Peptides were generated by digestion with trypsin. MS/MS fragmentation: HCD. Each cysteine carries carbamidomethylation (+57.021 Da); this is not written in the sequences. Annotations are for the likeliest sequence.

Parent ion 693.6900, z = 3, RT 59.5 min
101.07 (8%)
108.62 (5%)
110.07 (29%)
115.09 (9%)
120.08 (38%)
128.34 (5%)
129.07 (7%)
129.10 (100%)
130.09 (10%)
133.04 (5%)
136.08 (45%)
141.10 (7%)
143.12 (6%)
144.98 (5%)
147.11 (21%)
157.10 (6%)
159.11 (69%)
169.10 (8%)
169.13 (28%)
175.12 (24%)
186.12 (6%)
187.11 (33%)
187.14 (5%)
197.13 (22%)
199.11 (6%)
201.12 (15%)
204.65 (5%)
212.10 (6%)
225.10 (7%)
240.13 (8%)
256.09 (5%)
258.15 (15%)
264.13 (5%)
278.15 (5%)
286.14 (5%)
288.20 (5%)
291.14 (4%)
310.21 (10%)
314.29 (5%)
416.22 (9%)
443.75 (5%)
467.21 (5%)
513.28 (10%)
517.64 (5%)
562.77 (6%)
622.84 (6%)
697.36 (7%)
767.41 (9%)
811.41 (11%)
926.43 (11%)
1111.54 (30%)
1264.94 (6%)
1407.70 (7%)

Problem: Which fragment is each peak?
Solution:
- y1+, 175.12
- y4+, 416.22
- y5+, 513.28
- y7+, 697.36
- y8+, 811.41
- y9+, 926.43
- y11+, 1111.54
- b2+, 187.11
- b3+, 258.15
- b2-H2O+, 169.10
- b3-H2O+, 240.13
- a2+, 159.11
- internal PVL, 310.21
- imm. C(cam), 133.04

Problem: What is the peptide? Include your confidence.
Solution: {"SVAAGCPVLLGKDNPSPGPSR": "90%"}

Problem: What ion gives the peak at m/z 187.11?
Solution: At m/z 187.11 the ion is b2+, which denotes the first 2 residues (SV), charge 1+.

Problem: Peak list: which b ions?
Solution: b2 and b3.